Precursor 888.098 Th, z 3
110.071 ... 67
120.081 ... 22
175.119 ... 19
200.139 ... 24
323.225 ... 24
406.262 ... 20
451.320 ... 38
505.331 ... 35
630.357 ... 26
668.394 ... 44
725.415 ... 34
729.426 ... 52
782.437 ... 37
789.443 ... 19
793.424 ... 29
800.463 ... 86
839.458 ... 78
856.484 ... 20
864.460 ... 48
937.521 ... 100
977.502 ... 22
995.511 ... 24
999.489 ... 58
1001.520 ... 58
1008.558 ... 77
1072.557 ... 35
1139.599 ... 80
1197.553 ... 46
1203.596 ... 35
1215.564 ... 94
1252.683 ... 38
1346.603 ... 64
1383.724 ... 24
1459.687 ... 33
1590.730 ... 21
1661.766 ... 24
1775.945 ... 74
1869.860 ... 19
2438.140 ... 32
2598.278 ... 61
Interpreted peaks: 937.521 y9-CH4SO | 1215.564 b9 | 800.463 y8-CH4SO | 1139.599 y11-CH4SO | 839.458 b6 | 1008.558 y10-CH4SO | 110.071 imm H | 1346.603 b10 | 999.489 b7 | 1001.520 y9 | 729.426 y7-CH4SO | 864.460 y8 | 1197.553 b9-H2O | 668.394 b3 | 1252.683 y12-CH4SO | 782.437 b5 | 505.331 b2 | 1072.557 y10 | 1203.596 y11 | 725.415 b4 | 1459.687 b11 | 793.424 y7 | 630.357 y6-CH4SO | 1383.724 y13-CH4SO | 1661.766 b13 | 1590.730 b12 | 406.262 b1 | 175.119 y1 | 1869.860 b15
Sequences that fit: {"[TMTpro]-TVYGGGC[Carbamidomethyl]SEMLMAHAVTM[Oxidation]LASR": "99%"}
Modifications: a TMTpro tag on the N-terminus, carbamidomethylation on C7 and oxidation on M18
Molecular formula: C105[13C]7H185N29[15N]2O35S4
Calculated mass: 2661.2708 Da
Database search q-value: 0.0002
Protein match: T-complex protein 1 subunit beta (Cct2, Q5XIM9)
Location: 406-427
Species: Rattus norvegicus
Observed mass: 2661.272 Da
Residues whose order the peaks leave open: S8-E9, V16-S21

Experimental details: The biological source of the sample is Rattus norvegicus. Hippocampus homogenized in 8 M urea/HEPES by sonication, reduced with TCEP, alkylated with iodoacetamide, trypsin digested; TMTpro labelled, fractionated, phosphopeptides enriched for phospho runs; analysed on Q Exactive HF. Conditions of this sample: material: hippocampus; time: young adult (8 weeks old at start); tmt mix: ethanol gavage and water gavage rats; fraction: 8. Proteins were proteolysed with trypsin. Note that the instrument was Q Exactive HF.